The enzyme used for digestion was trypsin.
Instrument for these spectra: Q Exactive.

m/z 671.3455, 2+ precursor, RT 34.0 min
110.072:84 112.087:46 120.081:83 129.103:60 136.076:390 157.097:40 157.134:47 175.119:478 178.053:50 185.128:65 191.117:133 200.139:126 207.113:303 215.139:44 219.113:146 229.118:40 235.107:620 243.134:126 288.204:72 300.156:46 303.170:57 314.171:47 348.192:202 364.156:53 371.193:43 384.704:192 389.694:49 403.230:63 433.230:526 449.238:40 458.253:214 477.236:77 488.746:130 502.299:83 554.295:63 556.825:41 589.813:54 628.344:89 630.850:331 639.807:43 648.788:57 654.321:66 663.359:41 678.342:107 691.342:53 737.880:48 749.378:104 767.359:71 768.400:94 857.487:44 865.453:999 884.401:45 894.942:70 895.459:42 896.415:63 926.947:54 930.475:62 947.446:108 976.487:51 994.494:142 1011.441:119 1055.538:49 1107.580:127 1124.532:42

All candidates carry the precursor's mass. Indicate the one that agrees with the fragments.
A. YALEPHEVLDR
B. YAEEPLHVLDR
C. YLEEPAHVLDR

A, YALEPHEVLDR.

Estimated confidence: confident, 99%
What each peak is:
- Imm-H, 110.072
- Imm-R-NH3, 112.087
- Imm-Y, 136.076
- int(AL-CO), 157.134
- y1, 175.119
- int(AL), 185.128
- a2, 207.113
- int(LE-CO), 215.139
- int(EV), 229.118
- b2, 235.107
- int(LE), 243.134
- int(ALE), 314.171
- b3, 348.192
- y6++, 384.704
- y3, 403.230
- y7++, 433.230
- a4, 449.238
- b4, 477.236
- y8-H2O++, 488.746
- y4, 502.299
- y9++, 554.295
- y10++, 589.813
- int(PHEVLD), 691.342
- y6, 768.400
- y7, 865.453
- y8-H2O, 976.487
- y8, 994.494
- y9, 1107.580